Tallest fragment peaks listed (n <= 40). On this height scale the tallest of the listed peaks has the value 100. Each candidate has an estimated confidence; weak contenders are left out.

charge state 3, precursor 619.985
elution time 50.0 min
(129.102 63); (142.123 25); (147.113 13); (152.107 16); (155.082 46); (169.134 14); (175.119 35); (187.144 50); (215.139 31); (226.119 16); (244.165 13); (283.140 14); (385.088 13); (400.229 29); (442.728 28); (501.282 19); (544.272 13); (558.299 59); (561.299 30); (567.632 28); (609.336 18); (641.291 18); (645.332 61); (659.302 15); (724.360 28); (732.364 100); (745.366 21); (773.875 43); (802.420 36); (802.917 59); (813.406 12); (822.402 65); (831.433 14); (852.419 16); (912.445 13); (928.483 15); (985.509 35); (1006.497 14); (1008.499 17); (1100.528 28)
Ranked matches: {"LTPGSSSKN[Deamidated]GPVSSGTGAPR": "98%"}
PTMs: deamidation on N9
Elemental formula: C76H128N24O30
Monoisotopic mass: 1856.9228 Da
Matched intensity: 59%
Cleavages seen: 13 of 19
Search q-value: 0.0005
Protein: G protein-regulated inducer of neurite outgrowth 1 (GPRIN1, H9FPJ5)
Order not shown by the fragments: L1-T2, S5-K8, G17-P19
Peak identities:
(129.102 63) (none); (142.123 25) (none); (147.113 13) (none); (152.107 16) (none); (155.082 46) (internal-PG); (169.134 14) (none); (175.119 35) (y1); (187.144 50) (a2); (215.139 31) (b2); (226.119 16) (internal-GAP); (244.165 13) (none); (283.140 14) (none); (385.088 13) (none); (400.229 29) (y4); (442.728 28) (none); (501.282 19) (y5); (544.272 13) (internal-PGSSSK); (558.299 59) (y6); (561.299 30) (none); (567.632 28) (none); (609.336 18) (none); (641.291 18) (none); (645.332 61) (y7); (659.302 15) (none); (724.360 28) (none); (732.364 100) (y8); (745.366 21) (y16(2+)); (773.875 43) (y17(2+)); (802.420 36) (none); (802.917 59) (none); (813.406 12) (none); (822.402 65) (y18(2+)); (831.433 14) (y9); (852.419 16) (none); (912.445 13) (b10-H2O); (928.483 15) (y10); (985.509 35) (y11); (1006.497 14) (none); (1008.499 17) (none); (1100.528 28) (y12)

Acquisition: The study's record names Macaca mulatta and Rattus norvegicus. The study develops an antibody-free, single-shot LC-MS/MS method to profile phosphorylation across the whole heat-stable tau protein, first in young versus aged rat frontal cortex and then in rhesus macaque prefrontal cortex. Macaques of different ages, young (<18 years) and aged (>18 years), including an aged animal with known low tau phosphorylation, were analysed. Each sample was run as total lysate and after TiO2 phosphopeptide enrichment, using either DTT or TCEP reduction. The sample: material: dorsolateral prefrontal cortex; time: 25.3 years of age; age group: aged; extract: heat-stable fraction, total lysate (unenriched). The protein sample was treated with trypsin for digestion. The measurements were made on Q Exactive.